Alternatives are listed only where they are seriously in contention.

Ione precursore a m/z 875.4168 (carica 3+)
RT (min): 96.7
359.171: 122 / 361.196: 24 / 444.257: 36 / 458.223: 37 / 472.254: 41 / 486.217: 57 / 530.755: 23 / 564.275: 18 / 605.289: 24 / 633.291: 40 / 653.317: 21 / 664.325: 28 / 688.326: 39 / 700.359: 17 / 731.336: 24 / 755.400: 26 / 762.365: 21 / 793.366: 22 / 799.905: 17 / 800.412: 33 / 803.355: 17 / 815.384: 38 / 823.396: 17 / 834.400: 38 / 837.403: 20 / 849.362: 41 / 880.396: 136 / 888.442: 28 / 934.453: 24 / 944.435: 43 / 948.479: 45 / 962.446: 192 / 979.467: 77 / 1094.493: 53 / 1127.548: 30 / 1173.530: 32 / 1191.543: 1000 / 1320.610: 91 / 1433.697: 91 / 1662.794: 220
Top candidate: AEDGIFTDIPFNIPDVSEM(+15.99)GVWR
Assignment confidence: 99%
Calculated monoisotopic mass: 2623.2265 Da
Precursor mass error: +0.8 ppm
Observed mass: 2623.229 Da
Order not shown by the fragments: A1-I5, T7-D8, P10-N12, M19-V21, W22-R23
Peak annotations:
mz,ion
361.196,y(2)+
664.325,y(5)+
793.366,y(6)+
880.396,y(7)+
979.467,y(8)+
1094.493,y(9)+
1191.543,y(10)+
1662.794,y(14)+
888.442,y(15)++
486.217,b(5)+
633.291,b(6)+
849.362,b(8)+
962.446,b(9)+
1320.610,b(12)+
1433.697,b(13)+
1127.548,y(10)-CH4SO+
1173.530,y(10)-H2O+
944.435,b(9)-H2O+
458.223,a(5)+
605.289,a(6)+
934.453,a(9)+
359.171,int PFN
472.254,int IPFN

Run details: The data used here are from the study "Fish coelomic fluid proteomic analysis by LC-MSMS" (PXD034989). Protease used: trypsin. What were the spectra measured on? timsTOF Pro.